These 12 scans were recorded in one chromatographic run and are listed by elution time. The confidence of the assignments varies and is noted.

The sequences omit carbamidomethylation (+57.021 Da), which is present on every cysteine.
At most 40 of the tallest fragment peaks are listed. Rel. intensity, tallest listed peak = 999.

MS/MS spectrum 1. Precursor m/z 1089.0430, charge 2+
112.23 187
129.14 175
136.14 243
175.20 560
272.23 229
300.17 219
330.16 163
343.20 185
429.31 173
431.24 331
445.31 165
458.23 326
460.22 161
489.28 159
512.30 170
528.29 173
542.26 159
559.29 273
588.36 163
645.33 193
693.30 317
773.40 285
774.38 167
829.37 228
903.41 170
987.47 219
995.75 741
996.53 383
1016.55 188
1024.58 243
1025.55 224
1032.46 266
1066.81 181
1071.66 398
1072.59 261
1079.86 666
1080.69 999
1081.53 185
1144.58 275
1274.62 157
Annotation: y1 +R at 175.20, y4 +TVN at 489.28, y5 +V at 588.36, y6 +G at 645.33, y7 +Q at 773.40, y9 +NE at 1016.55, y10 +K at 1144.58, y17(2+) at 995.75, b3 +ADR at 343.20, b4 +D at 458.23, b8 at 903.41, b9 +E at 1032.46, b11 +KN at 1274.62, b5-NH3 at 512.30, prec-H2O(2+) at 1079.86, y7 M+1 at 774.38
Matches:
* ADRDANFIEKNEQGVTVNR as its M+1 isotope [secure, 99%]
Calculated monoisotopic mass: 2175.0669 Da | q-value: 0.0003 | Source protein: Formate dehydrogenase, nitrate-inducible, major subunit (fdnG, P24183) | Species: Escherichia coli | Order taken from the database: A1-D2, A5-I8, T16-N18

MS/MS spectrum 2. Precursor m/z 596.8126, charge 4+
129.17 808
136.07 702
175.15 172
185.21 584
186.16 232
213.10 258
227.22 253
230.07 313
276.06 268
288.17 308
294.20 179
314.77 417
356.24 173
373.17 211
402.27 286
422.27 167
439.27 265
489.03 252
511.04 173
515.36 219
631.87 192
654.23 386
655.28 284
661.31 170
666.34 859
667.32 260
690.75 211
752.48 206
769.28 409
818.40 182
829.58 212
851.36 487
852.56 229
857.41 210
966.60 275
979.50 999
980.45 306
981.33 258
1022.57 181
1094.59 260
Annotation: y1 +R at 175.15, y2 +T at 276.06, y3 +Y at 439.27, y5 +NT at 654.23, y6 +D at 769.28, y8 +PL at 979.50, y9 +D at 1094.59, y12(2+) +TGK at 690.75, y13(3+) +Y at 515.36, y15(2+) +GG at 829.58, y18(2+) +PW(kyn)V at 1022.57, b2 +LV at 213.10, b5(2+) +KPW(kyn) at 314.77, a2 at 185.21, b16-NH3(2+) or b16-H2O(2+) at 857.41, immonium Y at 136.07, y8 M+1 at 980.45
Matches:
* LVKPW(kyn)VGGYTGKDPLDNTYTR [probable, 85%]
Calculated monoisotopic mass: 2383.2172 Da | Error: +1.7 ppm | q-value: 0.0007 | Source protein: Periplasmic oligopeptide-binding protein OppA (oppA, P23843) | Species: Escherichia coli | Order taken from the database: L1-V2, P4-W5, T10-K12, P14-L15, N17-T18

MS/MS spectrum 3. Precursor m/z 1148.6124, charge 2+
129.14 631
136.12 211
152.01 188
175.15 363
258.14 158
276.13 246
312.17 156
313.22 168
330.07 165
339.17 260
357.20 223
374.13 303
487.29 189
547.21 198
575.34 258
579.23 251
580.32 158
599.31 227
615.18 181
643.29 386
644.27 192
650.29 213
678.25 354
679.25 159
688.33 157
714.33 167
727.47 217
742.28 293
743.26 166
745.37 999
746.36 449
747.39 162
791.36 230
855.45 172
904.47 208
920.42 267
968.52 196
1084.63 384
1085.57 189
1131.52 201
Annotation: y5 at 547.21, y7 +PT at 745.37, b5 at 643.29, b6 +V at 742.28, b7 +I at 855.45, b8 +L at 968.52, y1-H2O at 129.14, y7-H2O at 727.47, a5 at 615.18, a6 at 714.33, b2-H2O or y2-H2O at 258.14, y2 or b2 at 276.13, b5 M+1 at 644.27, b6 M+1 at 743.26, y7 M+1 at 746.36
Matches:
* M(ox)QTEHVILLNAQGVPTGTLEK as its M+1 isotope [probable, 85%]
Calculated monoisotopic mass: 2294.1940 Da | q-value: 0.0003 | Source protein: Isopentenyl-diphosphate Delta-isomerase (idi, Q8XD58) | Species: Escherichia coli | Order taken from the database: M1-H5, L9-V14, P15-T16, G17-K21

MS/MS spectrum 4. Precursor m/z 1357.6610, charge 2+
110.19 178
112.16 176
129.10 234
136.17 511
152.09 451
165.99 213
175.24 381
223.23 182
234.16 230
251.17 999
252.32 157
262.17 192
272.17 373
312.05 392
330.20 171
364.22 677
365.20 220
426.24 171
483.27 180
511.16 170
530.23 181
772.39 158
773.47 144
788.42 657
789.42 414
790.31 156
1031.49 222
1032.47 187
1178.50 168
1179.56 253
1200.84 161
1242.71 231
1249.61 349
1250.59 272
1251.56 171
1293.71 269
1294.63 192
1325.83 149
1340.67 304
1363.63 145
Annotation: y1 +R at 175.24, y2 +S at 262.17, y8 at 788.42, y10 +NE at 1031.49, y11 +F at 1178.50, y12 +A at 1249.61, b2 +IH at 251.17, b3 +L at 364.22, b4 +F at 511.16, b7 +M(ox)GG at 772.39, b2-NH3 at 234.16, a2 at 223.23, a4 at 483.27, immonium H at 110.19, b3 M+1 at 365.20, y8 M+1 at 789.42, y12 M+1 at 1250.59
Matches:
* IHLFM(ox)GGVGNDGHIAFNEPASSLASR as its M+1 isotope [uncertain, 60%]
* IHLFM(ox)GGVGNDGHIAFN(deam)EPASSLASR [outside chance, 25%]
Either deamidation, or the instrument picked a heavier isotope.
Source protein: Glucosamine-6-phosphate deaminase (nagB, P0A760) | Species: Escherichia coli

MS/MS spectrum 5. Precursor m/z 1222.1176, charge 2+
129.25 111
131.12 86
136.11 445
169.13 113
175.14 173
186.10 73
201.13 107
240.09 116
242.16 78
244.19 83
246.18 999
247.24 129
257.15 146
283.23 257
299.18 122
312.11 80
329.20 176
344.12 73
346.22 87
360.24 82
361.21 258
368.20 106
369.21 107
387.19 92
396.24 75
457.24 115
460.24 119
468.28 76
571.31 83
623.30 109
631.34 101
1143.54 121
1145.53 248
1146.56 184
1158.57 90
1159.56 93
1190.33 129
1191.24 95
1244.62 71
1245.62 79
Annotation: y1 +R at 175.14, y2 +A at 246.18, y3 +N(deam) at 361.21, y4 +V at 460.24, y5 +Y at 623.30, y9 at 1145.53, y10 +V at 1244.62, b2 +AE at 201.13, b3 +Q at 329.20, b4 +Q at 457.24, y3-NH3 at 344.12, b3-NH3 at 312.11, immonium Y at 136.11, y9 M+1 at 1146.56
Matches:
* AEQQLDKDSAIVPVYYYVN(deam)AR [secure, 98%]
Calculated monoisotopic mass: 2442.2067 Da | Error: +5.7 ppm | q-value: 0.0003 | Source protein: Periplasmic oligopeptide-binding protein OppA (oppA, P23843) | Species: Escherichia coli | Order taken from the database: A1-E2, L5-I11, P13-Y16

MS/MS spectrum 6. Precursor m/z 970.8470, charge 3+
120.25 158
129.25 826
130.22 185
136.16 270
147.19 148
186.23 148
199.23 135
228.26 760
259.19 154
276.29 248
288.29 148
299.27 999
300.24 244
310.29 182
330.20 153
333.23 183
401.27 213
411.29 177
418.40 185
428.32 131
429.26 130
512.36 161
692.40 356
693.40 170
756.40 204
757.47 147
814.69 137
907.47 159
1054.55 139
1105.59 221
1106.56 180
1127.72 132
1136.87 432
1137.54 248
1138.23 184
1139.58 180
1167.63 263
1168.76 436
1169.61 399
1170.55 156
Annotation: y1 +K at 147.19, y2 +Y at 310.29, y3 +T at 411.29, y4 +T at 512.36, y5(2+) +M(ox) at 330.20, y6 +P at 756.40, y11 at 1169.61, y22(2+) at 1168.76, b2 +IN at 228.26, b3 +A at 299.27, b15(2+) at 814.69, y1-H2O at 129.25, y10-H2O at 1054.55, b4-H2O at 428.32, immonium F at 120.25, immonium Y at 136.16, y11 M+1 at 1170.55
Matches:
* INAFKPTADRPFVLGLPTGGTPM(ox)TTYK as its M+1 isotope [probable, 90%]
Calculated monoisotopic mass: 2908.5157 Da | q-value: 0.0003 | Source protein: Glucosamine-6-phosphate deaminase (nagB, P0A760) | Species: Escherichia coli | Order taken from the database: I1-N2, F4-K5, P6-G15, P17-T21

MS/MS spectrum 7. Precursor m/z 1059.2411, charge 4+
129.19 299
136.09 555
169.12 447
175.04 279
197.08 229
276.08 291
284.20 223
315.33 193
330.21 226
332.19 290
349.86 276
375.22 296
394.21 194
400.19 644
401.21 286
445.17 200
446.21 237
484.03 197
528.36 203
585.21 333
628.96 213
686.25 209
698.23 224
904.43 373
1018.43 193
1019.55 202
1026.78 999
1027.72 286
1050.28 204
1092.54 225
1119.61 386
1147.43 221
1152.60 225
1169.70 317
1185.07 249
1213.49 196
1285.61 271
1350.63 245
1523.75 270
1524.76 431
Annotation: y1 +R at 175.04, y3 +PQ at 400.19, y4 +Q at 528.36, y5(2+) +T at 315.33, y7 +QF at 904.43, y8 +D at 1019.55, y9 +Q at 1147.43, y21(2+) at 1285.61, b30(3+) at 1152.60, b2-H2O at 169.12, b3-H2O at 332.19, b4-H2O at 445.17, b6-H2O at 686.25, b8(2+) or b4-NH3 at 446.21, immonium Y at 136.09
Matches:
* VSYIKLDAATM(ox)QQPVSDADIQSYYDQHQDQFTQPQR as its M+3 isotope [outside chance, 15%]
* VSYIKLDAATM(ox)QQPVSDADLQSYYDQHQDQFTQPQR as its M+3 isotope [outside chance, 15%]
* VSYIKLDAATM(ox)QQPVSDADIQSYYDQHQ(deam)DQFTQPQR as its M+2 isotope [outside chance, 15%]
* VSYIKLDAATM(ox)QQPVSDADIQSYYDQ(deam)HQDQFTQPQR as its M+2 isotope [outside chance, 10%]

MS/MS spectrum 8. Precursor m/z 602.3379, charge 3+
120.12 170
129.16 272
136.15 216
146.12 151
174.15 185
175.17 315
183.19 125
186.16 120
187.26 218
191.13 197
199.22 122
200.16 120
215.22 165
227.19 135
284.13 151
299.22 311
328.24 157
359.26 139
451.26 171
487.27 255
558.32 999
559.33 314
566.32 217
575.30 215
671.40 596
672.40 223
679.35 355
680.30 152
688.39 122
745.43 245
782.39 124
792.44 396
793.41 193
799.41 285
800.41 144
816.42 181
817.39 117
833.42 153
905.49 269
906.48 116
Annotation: y1 +R at 175.17, y3 +LA at 359.26, y4 +Q at 487.27, y5 +A at 558.32, y6 +I at 671.40, y7 +Q at 799.41, b5 at 575.30, b6 +L at 688.39, b7 +G at 745.43, b8 +A at 816.42, y14(2+) or y7-NH3 at 782.39, immonium F at 120.12, y6 M+1 at 672.40, y7 M+1 at 800.41, b8 M+1 at 817.39
Matches:
* KIFADLGAW(kyn)QIAQLAR [probable, 90%]
Calculated monoisotopic mass: 1803.9996 Da | Error: -4.3 ppm | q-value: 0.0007 | Source protein: Acetyl-coenzyme A carboxylase carboxyl transferase subunit alpha (accA, P0ABD6) | Species: Escherichia coli | Order taken from the database: K1-D5, L14-A15

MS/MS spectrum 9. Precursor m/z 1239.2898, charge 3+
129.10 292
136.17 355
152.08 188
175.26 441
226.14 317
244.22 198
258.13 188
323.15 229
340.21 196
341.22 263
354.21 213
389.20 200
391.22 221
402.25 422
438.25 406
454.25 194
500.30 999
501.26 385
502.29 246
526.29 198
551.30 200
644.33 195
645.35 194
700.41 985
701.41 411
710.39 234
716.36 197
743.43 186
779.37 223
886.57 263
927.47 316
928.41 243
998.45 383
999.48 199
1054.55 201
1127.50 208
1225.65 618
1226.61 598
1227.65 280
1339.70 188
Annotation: y1 +R at 175.26, y3 +VD at 389.20, y4 +L at 502.29, y6 +PT at 700.41, y8 +SV at 886.57, y11 +PNQ at 1225.65, y12 +N at 1339.70, b3 +GVS at 244.22, b4 +F at 391.22, b9 at 998.45, b10 +E at 1127.50, b13(2+) +KDN(deam) at 743.43, b3-H2O at 226.14, a2 at 129.10, y6 M+1 at 701.41, b9 M+1 at 999.48, y11 M+1 at 1226.61
Matches:
* GVSFEIEHVEKDN(deam)PPQDLIDLNPNQSVPTLVDR [uncertain, 50%]
* GVSFEIEHVEKDNPPQDLIDLNPNQSVPTLVDR as its M+1 isotope [outside chance, 30%]

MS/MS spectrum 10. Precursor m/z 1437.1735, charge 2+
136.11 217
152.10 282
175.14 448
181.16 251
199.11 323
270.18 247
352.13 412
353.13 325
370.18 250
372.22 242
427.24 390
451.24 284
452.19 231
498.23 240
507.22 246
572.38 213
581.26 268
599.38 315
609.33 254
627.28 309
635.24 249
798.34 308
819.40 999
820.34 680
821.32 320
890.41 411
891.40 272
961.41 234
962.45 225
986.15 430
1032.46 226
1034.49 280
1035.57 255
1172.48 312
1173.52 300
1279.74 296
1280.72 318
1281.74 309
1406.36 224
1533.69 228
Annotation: y1 +R at 175.14, y5 at 507.22, y7 +GA at 635.24, y9 +PS at 819.40, y10 +A at 890.41, y11 +A at 961.41, y12 +A at 1032.46, b4 at 370.18, b8 at 798.34, b10 +VH at 1034.49, b4-H2O at 352.13, b5-H2O at 451.24, b6-NH3 at 581.26, y9 M+1 at 820.34, y10 M+1 at 891.40
Matches:
* GNPTVEAEVHLEGGFVGM(ox)AAAPSGASTGSR as its M+1 isotope [uncertain, 40%]
* GN(deam)PTVEAEVHLEGGFVGM(ox)AAAPSGASTGSR [outside chance, 20%]
Either deamidation, or the instrument picked a heavier isotope.

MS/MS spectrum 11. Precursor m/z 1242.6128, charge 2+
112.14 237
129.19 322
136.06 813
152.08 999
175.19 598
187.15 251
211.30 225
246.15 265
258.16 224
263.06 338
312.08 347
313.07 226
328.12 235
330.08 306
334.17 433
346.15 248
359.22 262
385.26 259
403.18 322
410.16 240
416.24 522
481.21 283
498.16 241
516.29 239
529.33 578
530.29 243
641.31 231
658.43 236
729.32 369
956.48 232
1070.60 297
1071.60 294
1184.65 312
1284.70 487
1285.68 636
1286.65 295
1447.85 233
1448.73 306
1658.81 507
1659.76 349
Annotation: y1 +R at 175.19, y2 +A at 246.15, y3 +I at 359.22, y4 +G at 416.24, y5 +L at 529.33, y6 +E at 658.43, y7 +A at 729.32, y9 +NL at 956.48, y10 +N(deam) at 1071.60, y11 +L at 1184.65, y12 +T at 1285.68, y13 +Y at 1448.73, y15 +PL at 1658.81, b3 +AFD at 334.17, b4 +M(ox) at 481.21, y6-NH3 or b5 at 641.31, immonium Y at 136.06, y5 M+1 at 530.29, y12 M+1 at 1286.65, y15 M+1 at 1659.76
Matches:
* AFDM(ox)CANPLYTLN(deam)NLAELGIAR [favoured, 80%]
* AFDM(ox)CANPLYTLNNLAELGIAR as its M+1 isotope [outside chance, 10%]
Either deamidation, or the instrument picked a heavier isotope.
Source protein: PF03932 family protein CutC (cutC, P67826) | Species: Escherichia coli

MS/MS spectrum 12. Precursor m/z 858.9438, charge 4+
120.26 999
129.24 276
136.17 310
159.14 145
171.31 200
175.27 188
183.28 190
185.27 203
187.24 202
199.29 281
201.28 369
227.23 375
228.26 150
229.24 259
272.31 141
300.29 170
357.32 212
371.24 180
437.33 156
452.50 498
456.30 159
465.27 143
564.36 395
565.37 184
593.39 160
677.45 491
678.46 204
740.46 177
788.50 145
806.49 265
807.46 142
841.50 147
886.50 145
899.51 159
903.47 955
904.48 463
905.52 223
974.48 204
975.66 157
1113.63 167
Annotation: y1 +R at 175.27, y5 at 564.36, y6 +L at 677.45, y7 +E at 806.49, y8 +P at 903.47, y8(2+) at 452.50, y9 +A at 974.48, b2 +VE at 229.24, b3 +A at 300.29, b4 +G at 357.32, b5 +V at 456.30, b16(2+) at 899.51, y8-NH3 at 886.50, a2 at 201.28, a3 or y2-NH3 at 272.31, immonium F at 120.26, immonium Y at 136.17, y5 M+1 at 565.37, y6 M+1 at 678.46, y7 M+1 at 807.46, y8 M+1 at 904.48, y9 M+1 at 975.66
Matches:
* VEAGVIKDQLN(deam)QYLKPFGYFFAPELSTSNR [uncertain, 40%]
* VEAGVIKDQLNQ(deam)YLKPFGYFFAPELSTSNR [outside chance, 15%]
* VEAGVIKDQLNQYLKPFGYFFAPELSTSNR as its M+1 isotope [outside chance, 15%]
* VEAGVIKDQ(deam)LNQYLKPFGYFFAPELSTSNR [outside chance, 10%]

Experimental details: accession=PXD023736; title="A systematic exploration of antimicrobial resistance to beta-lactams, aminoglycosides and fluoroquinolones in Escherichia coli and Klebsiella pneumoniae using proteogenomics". Derived from Escherichia coli. Overnight Mueller-Hinton II broth cultures pelleted; lysis in deoxycholate buffer with heat and sonication, reduction, alkylation, acetone precipitation, trypsin digestion; nano-LC C18 90-min gradient, Orbitrap Fusion Lumos DDA, HCD with ion trap MS/MS. Sample conditions: material: cell pellet; medium: Mueller-Hinton II broth; time: overnight culture. Enzyme used for proteolysis: trypsin. Data were collected with HCD fragmentation on Orbitrap Fusion Lumos. Fragments were measured at unit resolution, so match them within 0.5 m/z.